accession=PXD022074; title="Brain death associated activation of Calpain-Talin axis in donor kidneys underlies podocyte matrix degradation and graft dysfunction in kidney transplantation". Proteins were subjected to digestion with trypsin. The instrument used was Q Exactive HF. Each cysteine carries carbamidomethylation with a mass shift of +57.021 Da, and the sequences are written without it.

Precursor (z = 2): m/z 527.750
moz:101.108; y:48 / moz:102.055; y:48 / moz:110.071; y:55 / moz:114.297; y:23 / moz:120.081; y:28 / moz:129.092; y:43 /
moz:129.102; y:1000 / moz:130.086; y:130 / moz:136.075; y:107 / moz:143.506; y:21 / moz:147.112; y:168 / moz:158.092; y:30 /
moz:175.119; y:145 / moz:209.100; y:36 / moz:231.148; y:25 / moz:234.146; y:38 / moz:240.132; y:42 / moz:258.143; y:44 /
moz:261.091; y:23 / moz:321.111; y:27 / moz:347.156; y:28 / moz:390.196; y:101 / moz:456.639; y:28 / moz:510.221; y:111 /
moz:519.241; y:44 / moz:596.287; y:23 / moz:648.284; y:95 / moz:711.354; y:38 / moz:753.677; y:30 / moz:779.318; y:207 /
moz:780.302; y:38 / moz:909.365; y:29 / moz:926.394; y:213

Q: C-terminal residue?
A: Lysine, i.e. K.

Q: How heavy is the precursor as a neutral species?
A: The expression (m/z − 1.00728) × 2 evaluates to 1053.485 Da.

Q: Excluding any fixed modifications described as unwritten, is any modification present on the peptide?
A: No, none to report.

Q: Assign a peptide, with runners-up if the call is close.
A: KFMEENEK (99%)

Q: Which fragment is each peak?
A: 147.112 = y1, 390.196 = y3, 519.241 = y4, 648.284 = y5, 779.318 = y6, 926.394 = y7, 129.102 = y1-H2O, 130.086 = y1-NH3, 258.143 = y2-H2O, 909.365 = y7-NH3, 101.108 = a1, 102.055 = imm. E, 120.081 = imm. F

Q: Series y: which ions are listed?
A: y1, y3, y4, y5, y6 and y7.

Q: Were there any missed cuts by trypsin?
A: 1: after K1.